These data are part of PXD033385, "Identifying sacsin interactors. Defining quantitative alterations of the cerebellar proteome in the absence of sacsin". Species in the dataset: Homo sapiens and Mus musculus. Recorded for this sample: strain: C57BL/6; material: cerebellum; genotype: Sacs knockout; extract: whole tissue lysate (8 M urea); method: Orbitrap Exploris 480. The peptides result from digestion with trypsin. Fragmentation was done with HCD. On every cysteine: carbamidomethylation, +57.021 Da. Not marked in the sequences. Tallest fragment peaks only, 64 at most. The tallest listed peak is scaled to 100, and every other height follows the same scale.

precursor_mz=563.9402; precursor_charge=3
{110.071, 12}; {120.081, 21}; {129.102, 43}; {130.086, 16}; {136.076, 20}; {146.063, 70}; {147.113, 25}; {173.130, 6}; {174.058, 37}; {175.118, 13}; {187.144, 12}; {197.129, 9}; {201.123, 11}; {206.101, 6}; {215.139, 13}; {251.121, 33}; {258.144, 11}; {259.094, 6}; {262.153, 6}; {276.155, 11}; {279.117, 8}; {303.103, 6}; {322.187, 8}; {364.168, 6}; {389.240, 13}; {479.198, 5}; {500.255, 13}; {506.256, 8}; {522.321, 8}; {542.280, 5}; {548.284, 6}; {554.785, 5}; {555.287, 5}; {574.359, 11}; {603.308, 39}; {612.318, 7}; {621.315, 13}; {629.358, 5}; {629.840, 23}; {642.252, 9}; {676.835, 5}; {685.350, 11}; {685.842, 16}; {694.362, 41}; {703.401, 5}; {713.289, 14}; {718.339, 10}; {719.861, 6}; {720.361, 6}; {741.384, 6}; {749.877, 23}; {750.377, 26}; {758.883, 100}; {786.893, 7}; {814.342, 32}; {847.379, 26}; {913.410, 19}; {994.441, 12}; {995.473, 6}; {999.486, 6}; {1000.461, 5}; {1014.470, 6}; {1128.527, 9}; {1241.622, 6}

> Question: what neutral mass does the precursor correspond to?
Mass (neutral) 1688.799 Da, computed as (m/z − 1.00728) × 3.

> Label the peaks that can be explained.
| m/z | ion |
|---|---|
| 129.102 | y1-H2O+ |
| 130.086 | y1-NH3+ |
| 146.063 | a1+ |
| 147.113 | y1+ |
| 174.058 | b1+ |
| 258.144 | y2-H2O+ |
| 259.094 | int(EE) |
| 276.155 | y2+ |
| 303.103 | b2+ |
| 389.240 | y3+ |
| 574.359 | y5+ |
| 629.840 | y11++ |
| 685.350 | y12-H2O++ |
| 694.362 | y12++ |
| 703.401 | y6+ |
| 749.877 | y13-H2O++ |
| 750.377 | y13-NH3++ |
| 758.883 | y13++ |

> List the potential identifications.
[+42.0106]-MEEVRGENEGKLEK
Match confidence: firm, 99%
Other contenders: -
Probable co-eluting peptide: MFEDPETTR/2 at m/z 563.24, with y1+ 175.118, b2+ 279.117, y4+ 506.256, y5+ 603.308, y6+ 718.339, y7+ 847.379, y8+ 994.441